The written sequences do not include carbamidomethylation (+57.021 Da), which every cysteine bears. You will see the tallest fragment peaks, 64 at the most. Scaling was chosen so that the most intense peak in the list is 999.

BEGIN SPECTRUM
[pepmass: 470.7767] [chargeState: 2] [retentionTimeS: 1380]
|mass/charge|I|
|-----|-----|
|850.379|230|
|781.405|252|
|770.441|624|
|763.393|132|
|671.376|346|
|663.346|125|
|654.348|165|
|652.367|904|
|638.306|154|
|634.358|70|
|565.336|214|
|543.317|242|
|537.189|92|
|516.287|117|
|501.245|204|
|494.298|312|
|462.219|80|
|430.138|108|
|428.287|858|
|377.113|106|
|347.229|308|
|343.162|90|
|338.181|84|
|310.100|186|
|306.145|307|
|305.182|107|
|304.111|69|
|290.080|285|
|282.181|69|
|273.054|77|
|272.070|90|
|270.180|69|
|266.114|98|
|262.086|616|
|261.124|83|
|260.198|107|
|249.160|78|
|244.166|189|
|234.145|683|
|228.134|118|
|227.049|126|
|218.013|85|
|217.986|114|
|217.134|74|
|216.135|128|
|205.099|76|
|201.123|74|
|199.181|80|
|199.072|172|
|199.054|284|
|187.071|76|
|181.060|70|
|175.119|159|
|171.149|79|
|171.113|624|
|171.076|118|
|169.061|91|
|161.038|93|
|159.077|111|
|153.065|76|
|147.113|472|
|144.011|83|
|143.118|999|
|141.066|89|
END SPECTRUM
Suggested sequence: AVVQDPALK (0.99)
Formula: C42H73N11O13
Precursor error: -0.1 ppm
Intensity explained: 36%
Protein: Carbonic anhydrase 2 (CA2, P00921)
Protein positions: 37-45
Organism: Bos taurus
Neutral mass: 939.539 Da
Order not shown by the fragments: A1-V2, P6-A7
Annotation: 143.118 a2; 428.287 y4; 171.113 b2; 770.441 y7; 147.113 y1; 671.376 y6; 543.317 y5; 654.348 y6-NH3; 663.346 b7-H2O; 260.198 y2; 343.162 internal-VQD; 282.181 internal-PAL; 270.180 b3

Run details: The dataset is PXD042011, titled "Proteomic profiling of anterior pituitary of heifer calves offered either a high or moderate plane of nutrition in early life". Source organism: Bos taurus. Frozen pituitary tissue was bead-homogenised and the protein extracted, then digested with the PreOmics iST kit. Label-free LC-MS/MS used an M-Class UPLC coupled to a Q Exactive HF-X in random order. Proteins were quantified with MaxQuant. Recorded for this sample: material: anterior pituitary; treatment: high plane of nutrition; time: 21 weeks of age. Cleaved with trypsin. The technique used to fragment the peptides was HCD.